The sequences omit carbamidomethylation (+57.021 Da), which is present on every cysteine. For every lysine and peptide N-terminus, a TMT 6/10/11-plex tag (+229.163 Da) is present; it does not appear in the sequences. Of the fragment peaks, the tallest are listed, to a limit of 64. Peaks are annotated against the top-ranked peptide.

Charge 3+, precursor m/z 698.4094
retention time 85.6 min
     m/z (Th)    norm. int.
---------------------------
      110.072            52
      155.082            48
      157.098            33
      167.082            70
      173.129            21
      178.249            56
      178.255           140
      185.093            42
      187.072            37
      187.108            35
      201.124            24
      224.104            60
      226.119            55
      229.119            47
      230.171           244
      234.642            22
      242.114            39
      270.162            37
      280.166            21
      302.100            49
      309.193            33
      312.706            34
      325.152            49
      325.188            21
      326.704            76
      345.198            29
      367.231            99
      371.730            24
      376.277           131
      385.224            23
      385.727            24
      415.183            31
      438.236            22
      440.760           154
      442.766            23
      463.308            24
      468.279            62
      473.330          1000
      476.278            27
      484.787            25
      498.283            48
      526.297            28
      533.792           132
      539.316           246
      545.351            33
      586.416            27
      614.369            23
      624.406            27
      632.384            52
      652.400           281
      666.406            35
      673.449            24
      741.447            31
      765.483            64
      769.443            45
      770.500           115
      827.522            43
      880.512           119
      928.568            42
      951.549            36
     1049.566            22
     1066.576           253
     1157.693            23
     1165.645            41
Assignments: {"376.277": "y1", "473.330": "y2", "586.416": "y3", "673.449": "y4", "770.500": "y5", "827.522": "y6", "928.568": "y7", "367.231": "b1", "468.279": "b2", "234.642": "b2++", "539.316": "b3", "270.162": "b3++", "652.400": "b4", "326.704": "b4++", "765.483": "b5", "880.512": "b6", "440.760": "b6++", "951.549": "b7", "476.278": "b7++", "1066.576": "b8", "533.792": "b8++", "1165.645": "b9", "769.443": "y13-NH3++", "624.406": "a4", "155.082": "int. GP", "157.098": "int. PS-CO", "167.082": "int. PS-H2O", "173.129": "int. VT-CO", "185.093": "int. PS", "187.072": "int. DA", "201.124": "int. VT", "224.104": "int. GPS-H2O", "229.119": "int. LD", "242.114": "int. GPS", "302.100": "int. DAD", "415.183": "int. LDAD", "110.072": "immonium H", "230.171": "cleaved tag"}
Sequence: HTAILDADVTGPSIPK [0.99]
Chemical formula: C88[13C]8H159N21[15N]2O28
Mass error: +6.2 ppm
Explained intensity: 81%
Bond coverage: 15 of 15
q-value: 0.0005
Protein: Iron-sulfur cluster carrier protein (Dhaf_1985, B8FRB0)
Neutral mass: 2092.206 Da
Termini: one end was not made by the enzyme
Residues whose order the peaks leave open: none

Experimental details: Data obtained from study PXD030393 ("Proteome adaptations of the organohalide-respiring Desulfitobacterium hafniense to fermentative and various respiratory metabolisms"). Species: Desulfitobacterium hafniense DCB-2. Experimental condition: strain: DCB-2; material: cells; extract: OFF-Gel peptide fraction; fraction: 03. The sample was digested using trypsin. Acquisition: HCD on Orbitrap Fusion Lumos.